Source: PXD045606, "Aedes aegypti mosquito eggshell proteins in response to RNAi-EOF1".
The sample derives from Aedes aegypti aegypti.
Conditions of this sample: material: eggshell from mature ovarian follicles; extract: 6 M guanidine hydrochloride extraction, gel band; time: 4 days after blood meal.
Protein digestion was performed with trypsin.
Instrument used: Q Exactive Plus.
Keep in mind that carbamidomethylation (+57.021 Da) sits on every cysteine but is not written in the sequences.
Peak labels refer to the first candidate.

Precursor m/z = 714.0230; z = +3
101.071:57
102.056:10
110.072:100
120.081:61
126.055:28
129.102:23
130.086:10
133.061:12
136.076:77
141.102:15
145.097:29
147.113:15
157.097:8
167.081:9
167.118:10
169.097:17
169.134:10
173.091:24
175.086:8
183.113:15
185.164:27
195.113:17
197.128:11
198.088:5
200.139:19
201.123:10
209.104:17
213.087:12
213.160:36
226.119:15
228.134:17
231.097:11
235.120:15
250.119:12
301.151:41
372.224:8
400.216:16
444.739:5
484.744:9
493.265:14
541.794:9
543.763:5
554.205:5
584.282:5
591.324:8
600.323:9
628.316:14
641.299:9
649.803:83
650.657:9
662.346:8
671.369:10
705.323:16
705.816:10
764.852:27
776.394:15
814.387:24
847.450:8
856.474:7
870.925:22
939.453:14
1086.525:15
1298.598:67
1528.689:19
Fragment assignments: 147.11: y1+ +K, 662.35: y5+, 776.39: y6+ +N, 939.45: y7+ +Y, 1086.53: y8+ +F, 543.76: y8++, 1298.60: y10+ +PD, 649.80: y10++, 1528.69: y12+ +TE, 764.85: y12++, 814.39: y13++ +V, 870.93: y14++ +L, 173.09: b2+ +TA, 301.15: b3+ +Q, 400.22: b4+ +V, 129.10: y1-H2O+, 130.09: y1-NH3+, 705.32: y11-H2O++, 705.82: y11-NH3++, 145.10: a2+, 372.22: a4+, 183.11: internal-VT-H2O, 185.16: internal-VL-CO, 200.14: internal-QV-CO, 201.12: internal-VT, 213.09: internal-PD, 213.16: internal-VL, 228.13: internal-QV, 231.10: internal-TE, 101.07: imm Q, 102.06: imm E, 120.08: imm F, 136.08: imm Y
Leading candidate: TAQVLVTEPDFYNEETRK, probability 99%
Molecular formula: C94H146N24O33
Theoretical neutral mass: 2139.0484 Da
Intensity explained: 66%
Bonds covered: 11 of 17
Organism: Aedes aegypti